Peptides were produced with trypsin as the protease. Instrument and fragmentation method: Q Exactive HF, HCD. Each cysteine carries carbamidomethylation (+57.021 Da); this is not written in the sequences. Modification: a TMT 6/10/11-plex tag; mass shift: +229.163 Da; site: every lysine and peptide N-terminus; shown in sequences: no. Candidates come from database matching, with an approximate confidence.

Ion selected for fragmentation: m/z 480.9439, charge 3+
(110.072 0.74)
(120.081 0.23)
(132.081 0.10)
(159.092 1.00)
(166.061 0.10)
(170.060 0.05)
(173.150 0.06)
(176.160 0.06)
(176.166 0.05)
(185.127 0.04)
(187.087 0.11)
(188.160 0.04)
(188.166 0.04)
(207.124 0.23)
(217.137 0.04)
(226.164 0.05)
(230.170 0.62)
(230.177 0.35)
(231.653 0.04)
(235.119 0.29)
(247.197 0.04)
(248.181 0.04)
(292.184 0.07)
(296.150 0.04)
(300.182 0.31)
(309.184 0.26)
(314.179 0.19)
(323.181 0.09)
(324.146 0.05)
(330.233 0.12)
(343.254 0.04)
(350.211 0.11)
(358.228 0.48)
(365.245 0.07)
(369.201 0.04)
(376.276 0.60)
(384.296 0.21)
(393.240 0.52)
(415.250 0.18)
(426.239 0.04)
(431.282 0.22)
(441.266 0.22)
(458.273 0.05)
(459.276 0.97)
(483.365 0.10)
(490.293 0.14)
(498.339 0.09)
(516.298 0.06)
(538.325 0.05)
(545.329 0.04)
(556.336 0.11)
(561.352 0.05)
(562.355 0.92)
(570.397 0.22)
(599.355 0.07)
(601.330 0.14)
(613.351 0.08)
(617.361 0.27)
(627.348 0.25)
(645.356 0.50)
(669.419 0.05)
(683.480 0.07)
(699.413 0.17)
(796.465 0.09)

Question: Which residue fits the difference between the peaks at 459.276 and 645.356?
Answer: Measured gap 186.080 versus residue mass 186.079: a match to tryptophan (W).

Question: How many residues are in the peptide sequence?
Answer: It has 7 residues.

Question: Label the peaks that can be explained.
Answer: 110.072 Imm-H | 159.092 Imm-W | 207.124 internal-PH-CO | 230.170 whole tag | 235.119 internal-PH | 296.150 internal-HW-CO | 324.146 internal-HW | 330.233 a1 | 350.211 y3++ | 358.228 b1 | 376.276 y1 | 431.282 a2 | 441.266 b2-H2O | 459.276 b2 | 545.329 y2-NH3 | 562.355 y2 | 617.361 a3 | 627.348 b3-H2O | 645.356 b3 | 699.413 y3 | 796.465 y4

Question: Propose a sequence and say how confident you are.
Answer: QTWPHWK
Match probability: 0.99
Alternatives: none

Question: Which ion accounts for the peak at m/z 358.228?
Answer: m/z: 358.228 | Ion: b1 | Description: the first residue (Q), charge 1+

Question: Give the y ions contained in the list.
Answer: y1, y2, y3 and y4.

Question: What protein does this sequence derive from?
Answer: Unconventional myosin-Ib (MYO1B, O43795), residues 651 to 657.